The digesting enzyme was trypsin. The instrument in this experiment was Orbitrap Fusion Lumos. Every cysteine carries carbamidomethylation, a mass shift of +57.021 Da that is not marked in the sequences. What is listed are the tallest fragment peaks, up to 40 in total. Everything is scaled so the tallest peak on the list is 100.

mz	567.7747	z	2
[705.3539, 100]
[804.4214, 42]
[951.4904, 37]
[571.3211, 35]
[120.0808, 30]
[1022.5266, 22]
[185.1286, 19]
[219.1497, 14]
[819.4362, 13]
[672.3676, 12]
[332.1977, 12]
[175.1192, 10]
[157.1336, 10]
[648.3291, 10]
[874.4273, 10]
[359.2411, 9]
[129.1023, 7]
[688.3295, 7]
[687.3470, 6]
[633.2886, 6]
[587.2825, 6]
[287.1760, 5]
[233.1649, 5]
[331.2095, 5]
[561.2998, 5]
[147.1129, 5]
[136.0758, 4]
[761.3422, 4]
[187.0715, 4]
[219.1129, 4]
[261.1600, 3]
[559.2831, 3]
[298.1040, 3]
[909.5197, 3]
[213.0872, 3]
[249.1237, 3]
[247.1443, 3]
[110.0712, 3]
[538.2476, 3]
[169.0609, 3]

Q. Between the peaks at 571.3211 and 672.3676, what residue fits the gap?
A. Subtraction gives 101.0465, which matches the residue mass of threonine (T) (101.0477).

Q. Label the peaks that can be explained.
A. 120.0808 Imm-F | 169.0609 b2-H2O | 175.1192 y1 | 187.0715 b2 | 298.1040 b3-H2O | 359.2411 y3 | 571.3211 y5 | 672.3676 y6 | 819.4362 y7

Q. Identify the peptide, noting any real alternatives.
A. {"EGEFTPDALR": "confident"}
Probably co-isolated: IAFVGSTEVGR/2 at m/z 568.31, with 185.1286 b2 | 331.2095 y3 | 332.1977 b3 | 561.2998 y5 | 648.3291 y6 | 705.3539 y7 | 804.4214 y8 | 951.4904 y9 | 1022.5266 y10